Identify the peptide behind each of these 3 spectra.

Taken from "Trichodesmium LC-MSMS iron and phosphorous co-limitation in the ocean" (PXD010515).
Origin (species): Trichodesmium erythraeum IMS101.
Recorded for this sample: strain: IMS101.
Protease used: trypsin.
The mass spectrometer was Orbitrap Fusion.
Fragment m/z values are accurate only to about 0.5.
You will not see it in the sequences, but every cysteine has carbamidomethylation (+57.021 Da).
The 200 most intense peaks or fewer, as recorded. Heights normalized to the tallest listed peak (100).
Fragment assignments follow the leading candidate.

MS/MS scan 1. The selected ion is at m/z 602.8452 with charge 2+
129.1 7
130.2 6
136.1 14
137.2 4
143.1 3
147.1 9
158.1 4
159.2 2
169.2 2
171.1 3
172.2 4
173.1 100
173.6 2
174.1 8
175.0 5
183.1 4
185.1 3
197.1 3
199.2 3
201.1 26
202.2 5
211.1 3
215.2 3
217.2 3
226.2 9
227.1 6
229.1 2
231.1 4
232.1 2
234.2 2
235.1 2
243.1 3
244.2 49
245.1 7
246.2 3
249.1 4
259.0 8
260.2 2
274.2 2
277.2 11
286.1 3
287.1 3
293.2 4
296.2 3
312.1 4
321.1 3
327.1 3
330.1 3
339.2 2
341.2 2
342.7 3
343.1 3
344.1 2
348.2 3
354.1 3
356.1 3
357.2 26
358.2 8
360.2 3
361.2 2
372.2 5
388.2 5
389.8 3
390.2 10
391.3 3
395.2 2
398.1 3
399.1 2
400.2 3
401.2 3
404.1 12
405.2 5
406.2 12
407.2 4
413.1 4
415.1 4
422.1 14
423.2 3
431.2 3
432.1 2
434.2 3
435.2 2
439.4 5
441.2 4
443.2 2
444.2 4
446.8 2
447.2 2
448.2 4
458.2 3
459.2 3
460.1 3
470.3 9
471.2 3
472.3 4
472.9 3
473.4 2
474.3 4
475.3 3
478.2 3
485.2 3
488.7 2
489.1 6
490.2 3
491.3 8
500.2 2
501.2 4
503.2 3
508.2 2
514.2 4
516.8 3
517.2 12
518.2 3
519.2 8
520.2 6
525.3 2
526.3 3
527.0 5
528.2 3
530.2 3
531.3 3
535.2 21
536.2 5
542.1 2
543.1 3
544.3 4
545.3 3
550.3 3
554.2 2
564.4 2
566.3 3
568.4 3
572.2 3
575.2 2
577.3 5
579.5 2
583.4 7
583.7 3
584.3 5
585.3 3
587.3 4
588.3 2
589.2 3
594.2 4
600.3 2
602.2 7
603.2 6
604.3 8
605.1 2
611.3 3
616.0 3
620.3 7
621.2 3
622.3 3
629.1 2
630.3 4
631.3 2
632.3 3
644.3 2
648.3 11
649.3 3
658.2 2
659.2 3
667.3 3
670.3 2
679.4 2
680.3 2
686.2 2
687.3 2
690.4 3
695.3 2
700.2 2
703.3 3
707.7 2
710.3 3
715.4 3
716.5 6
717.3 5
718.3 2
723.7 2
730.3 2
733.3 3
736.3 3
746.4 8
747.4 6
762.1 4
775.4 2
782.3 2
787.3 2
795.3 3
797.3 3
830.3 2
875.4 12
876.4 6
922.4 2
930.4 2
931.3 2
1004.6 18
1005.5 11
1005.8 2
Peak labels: 147.1 [y1]; 244.2 [y2]; 357.2 [y3]; 470.3 [y4]; 583.4 [y5]; 746.4 [y6]; 875.4 [y7]; 1004.6 [y8]; 201.1 [b2]; 330.1 [b3]; 226.2 [y2-H2O]; 312.1 [b3-H2O]; 441.2 [b4-H2O]; 173.1 [a2]; 136.1 [imm. Y]; 358.2 [y3 isotope]; 471.2 [y4 isotope]; 876.4 [y7 isotope]; 1005.5 [y8 isotope]
Sequence: SLEEYLILPK
ID confidence: confident, 99%
Runners-up: none close

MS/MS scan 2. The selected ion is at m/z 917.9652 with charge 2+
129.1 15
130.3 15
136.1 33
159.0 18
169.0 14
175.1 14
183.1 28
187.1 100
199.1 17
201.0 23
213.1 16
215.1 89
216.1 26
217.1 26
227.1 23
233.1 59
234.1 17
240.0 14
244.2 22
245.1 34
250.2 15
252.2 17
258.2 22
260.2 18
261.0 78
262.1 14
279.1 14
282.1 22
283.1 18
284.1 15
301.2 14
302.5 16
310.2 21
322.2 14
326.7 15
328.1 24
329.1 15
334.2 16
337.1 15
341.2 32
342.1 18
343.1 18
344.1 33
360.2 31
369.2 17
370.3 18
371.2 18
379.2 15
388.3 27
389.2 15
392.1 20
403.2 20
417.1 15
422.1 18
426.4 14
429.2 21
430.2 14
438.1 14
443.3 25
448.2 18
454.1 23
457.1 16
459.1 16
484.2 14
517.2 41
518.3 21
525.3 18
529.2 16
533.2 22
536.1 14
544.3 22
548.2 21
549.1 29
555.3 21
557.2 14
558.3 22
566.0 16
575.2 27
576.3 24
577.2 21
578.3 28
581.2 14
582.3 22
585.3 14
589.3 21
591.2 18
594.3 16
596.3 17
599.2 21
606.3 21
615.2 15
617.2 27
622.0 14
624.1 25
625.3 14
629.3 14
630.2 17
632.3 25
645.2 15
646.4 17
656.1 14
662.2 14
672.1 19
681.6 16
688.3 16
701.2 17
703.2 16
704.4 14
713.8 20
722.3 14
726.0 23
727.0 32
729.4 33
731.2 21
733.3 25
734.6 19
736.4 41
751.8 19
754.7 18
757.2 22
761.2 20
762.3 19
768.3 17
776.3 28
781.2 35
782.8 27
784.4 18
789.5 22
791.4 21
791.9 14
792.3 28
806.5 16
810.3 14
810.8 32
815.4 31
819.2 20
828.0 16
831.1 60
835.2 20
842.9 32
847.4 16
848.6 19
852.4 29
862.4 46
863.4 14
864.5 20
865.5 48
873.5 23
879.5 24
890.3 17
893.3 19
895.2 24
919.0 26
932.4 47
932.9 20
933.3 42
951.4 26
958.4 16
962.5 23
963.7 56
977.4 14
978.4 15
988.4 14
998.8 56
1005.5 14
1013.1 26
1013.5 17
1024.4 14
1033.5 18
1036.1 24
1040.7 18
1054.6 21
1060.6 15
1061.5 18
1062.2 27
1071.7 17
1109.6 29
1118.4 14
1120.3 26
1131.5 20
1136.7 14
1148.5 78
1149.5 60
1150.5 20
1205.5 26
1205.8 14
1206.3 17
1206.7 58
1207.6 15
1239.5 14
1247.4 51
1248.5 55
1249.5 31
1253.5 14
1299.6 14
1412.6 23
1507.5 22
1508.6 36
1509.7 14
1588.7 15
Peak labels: 260.2 [y2]; 388.3 [y3]; 517.2 [y4]; 632.3 [y5]; 932.4 [y7]; 1061.5 [y8]; 1148.5 [y9]; 1247.4 [y10]; 810.8 [y13 2+]; 215.1 [b2]; 371.2 [y3-NH3]; 1131.5 [y9-NH3]; 310.2 [b3-H2O]; 187.1 [a2]; 136.1 [imm. Y]; 159.0 [imm. W]; 1149.5 [y9 isotope]
Sequence: TLIPYVSEWNDEQLK
ID confidence: confident, 99%
Runners-up: none close

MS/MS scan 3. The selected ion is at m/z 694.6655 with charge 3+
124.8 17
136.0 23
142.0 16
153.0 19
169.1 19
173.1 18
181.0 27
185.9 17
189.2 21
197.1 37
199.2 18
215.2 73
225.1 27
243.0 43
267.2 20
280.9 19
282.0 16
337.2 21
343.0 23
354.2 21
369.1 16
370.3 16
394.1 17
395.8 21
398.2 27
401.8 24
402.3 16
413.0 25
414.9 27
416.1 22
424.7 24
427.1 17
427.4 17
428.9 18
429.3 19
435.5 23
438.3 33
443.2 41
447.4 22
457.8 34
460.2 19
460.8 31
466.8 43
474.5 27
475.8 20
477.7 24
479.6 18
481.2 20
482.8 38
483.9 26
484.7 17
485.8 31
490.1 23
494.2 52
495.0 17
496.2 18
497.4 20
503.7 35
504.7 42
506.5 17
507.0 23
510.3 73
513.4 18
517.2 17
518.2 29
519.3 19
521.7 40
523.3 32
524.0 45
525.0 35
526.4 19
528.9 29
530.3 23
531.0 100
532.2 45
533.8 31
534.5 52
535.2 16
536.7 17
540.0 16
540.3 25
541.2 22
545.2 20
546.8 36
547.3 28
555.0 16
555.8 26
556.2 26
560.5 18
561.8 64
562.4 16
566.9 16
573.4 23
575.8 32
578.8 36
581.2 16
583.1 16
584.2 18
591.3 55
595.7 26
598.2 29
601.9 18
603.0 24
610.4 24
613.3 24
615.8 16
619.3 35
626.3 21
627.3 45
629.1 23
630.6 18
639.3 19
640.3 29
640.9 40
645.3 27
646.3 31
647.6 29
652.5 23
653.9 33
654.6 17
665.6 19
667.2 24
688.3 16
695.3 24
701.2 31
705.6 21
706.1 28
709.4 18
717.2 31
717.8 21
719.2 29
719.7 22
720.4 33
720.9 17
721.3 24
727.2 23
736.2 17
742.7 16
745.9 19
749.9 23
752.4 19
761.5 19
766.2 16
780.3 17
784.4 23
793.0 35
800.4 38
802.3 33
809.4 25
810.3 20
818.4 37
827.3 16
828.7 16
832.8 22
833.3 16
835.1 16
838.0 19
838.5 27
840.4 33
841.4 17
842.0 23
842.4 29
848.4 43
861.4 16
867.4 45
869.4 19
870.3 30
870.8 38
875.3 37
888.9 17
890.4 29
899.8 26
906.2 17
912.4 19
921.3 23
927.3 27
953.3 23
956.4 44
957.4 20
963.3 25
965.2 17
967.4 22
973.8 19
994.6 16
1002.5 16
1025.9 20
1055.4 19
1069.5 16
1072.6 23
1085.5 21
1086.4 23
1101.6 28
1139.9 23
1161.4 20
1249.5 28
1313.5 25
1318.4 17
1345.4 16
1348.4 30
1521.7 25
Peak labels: 720.4 [y6]; 848.4 [y7]; 438.3 [y11 3+]; 793.0 [y14 2+]; 870.3 [y16 2+]; 243.0 [b2]; 560.5 [b11 2+]; 745.9 [b14 2+]; 225.1 [b2-H2O]; 215.2 [a2]; 136.0 [imm. Y]
Sequence: ELTGPSGQYEGDKQAM[+15.9949]INK
ID confidence: probable, 90%
Runners-up: none close